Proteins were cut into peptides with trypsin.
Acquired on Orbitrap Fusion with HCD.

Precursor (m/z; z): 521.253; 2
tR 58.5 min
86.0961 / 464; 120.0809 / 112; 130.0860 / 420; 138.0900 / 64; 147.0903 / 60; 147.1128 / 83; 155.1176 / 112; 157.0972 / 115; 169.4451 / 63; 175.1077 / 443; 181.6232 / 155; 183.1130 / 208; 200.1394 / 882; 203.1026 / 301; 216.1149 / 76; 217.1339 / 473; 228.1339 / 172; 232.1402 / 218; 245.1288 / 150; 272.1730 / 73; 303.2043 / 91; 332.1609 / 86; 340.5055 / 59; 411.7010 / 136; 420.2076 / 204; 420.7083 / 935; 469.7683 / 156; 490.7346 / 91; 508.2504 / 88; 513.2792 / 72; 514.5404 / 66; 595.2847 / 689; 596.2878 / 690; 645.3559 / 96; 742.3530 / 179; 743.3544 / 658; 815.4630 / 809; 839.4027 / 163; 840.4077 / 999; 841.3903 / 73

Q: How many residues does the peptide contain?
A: The peptide is 9 residues long.

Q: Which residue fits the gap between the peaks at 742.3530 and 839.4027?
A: The peaks are 97.0497 apart, matching proline (P) with residue mass 97.0528.

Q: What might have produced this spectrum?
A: TTPFSFEGR
Estimated confidence: confident, 99%

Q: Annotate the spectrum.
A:
232.1402  y2
508.2504  y4
595.2847  y5
742.3530  y6
839.4027  y7
420.2076  y7(2+)
203.1026  b2
175.1077  a2
332.1609  int PFS
120.0809  imm F

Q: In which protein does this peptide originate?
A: Cell division protein FtsZ homolog 2-1, chloroplastic (FTSZ2-1, O82533), residues 242 to 250; it is shared, with other genes numbering 5.

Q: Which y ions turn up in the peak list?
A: y2, y4, y5, y6 and y7.

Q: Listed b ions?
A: b2.